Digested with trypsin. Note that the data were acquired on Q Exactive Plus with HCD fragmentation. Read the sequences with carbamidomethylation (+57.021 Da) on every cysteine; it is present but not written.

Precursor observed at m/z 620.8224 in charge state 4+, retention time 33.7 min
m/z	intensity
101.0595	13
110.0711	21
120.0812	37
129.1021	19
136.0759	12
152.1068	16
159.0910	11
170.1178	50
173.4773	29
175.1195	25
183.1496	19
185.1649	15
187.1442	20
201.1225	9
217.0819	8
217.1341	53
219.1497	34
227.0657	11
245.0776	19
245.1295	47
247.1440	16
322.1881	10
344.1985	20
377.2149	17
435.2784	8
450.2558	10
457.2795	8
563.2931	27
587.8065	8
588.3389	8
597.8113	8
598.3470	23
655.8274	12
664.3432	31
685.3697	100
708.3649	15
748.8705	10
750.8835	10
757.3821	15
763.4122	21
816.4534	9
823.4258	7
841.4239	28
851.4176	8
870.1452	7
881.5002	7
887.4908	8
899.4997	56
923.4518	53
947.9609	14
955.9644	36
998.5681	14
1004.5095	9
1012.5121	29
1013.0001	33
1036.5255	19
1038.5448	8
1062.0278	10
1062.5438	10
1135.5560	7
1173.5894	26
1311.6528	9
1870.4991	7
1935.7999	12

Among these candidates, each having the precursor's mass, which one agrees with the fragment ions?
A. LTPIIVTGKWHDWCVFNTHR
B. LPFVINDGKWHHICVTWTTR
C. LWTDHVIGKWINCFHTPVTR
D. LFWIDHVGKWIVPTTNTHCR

B (LPFVINDGKWHHICVTWTTR). For the b and y ions, the match counts are 1 for A, 18 for B, 1 for C and 1 for D.

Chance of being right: 0.99
Interpreted peaks: 110.0711 -> imm. H, 120.0812 -> imm. F, 159.0910 -> imm. W, 175.1195 -> y_1, 183.1496 -> a_2, 344.1985 -> int PFV, 377.2149 -> y_3, 457.2795 -> b_4, 563.2931 -> y_4, 655.8274 -> y_10^2, 664.3432 -> y_5, 708.3649 -> y_17^3, 748.8705 -> y_11^2, 757.3821 -> y_18^3, 763.4122 -> y_6, 841.4239 -> y_13^2, 923.4518 -> y_7, 955.9644 -> y_15^2, 1012.5121 -> y_16^2, 1036.5255 -> y_8, 1062.0278 -> y_17^2, 1135.5560 -> y_18^2, 1173.5894 -> y_9